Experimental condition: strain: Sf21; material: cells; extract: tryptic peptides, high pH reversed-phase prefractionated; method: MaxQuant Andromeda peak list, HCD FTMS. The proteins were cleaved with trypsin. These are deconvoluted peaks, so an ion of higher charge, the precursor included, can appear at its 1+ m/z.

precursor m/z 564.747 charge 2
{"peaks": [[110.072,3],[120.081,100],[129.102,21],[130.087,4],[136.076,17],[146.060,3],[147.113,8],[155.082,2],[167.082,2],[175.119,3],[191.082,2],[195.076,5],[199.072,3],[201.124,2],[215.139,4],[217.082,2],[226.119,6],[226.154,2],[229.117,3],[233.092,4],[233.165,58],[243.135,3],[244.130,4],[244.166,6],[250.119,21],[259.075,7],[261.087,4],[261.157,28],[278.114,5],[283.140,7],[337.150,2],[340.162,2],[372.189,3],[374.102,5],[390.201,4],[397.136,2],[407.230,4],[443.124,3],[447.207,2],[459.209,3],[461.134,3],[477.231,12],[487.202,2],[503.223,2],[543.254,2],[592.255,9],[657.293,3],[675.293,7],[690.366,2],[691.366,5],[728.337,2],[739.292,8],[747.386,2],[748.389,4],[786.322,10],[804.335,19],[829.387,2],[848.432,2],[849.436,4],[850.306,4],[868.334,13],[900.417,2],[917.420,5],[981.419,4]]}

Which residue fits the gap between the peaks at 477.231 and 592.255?
Here the gap is 115.024, a match for aspartate (D) with its residue mass of 115.027.

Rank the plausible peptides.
{"FLEM[Oxidation]DSENK": "secure, 99%"}

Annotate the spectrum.
120.081 immonium F, 233.165 a2, 261.157 b2, 129.102 y1-H2O, 804.335 y7-CH4SO, 868.334 b7, 477.231 y4, 592.255 y5, 739.292 b6, 147.113 y1, 675.293 y6-CH4SO, 917.420 y8-CH4SO, 130.087 y1-NH3, 244.130 y2-NH3, 215.139 LE-CO internal, 390.201 b3, 981.419 y8, 199.072 SE-H2O internal, 372.189 b3-H2O, 243.135 LE internal, 217.082 SE internal

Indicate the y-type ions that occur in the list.
y1, y4, y5 and y8.

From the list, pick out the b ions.
b2, b3, b6 and b7.

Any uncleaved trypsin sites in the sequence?
No site was missed.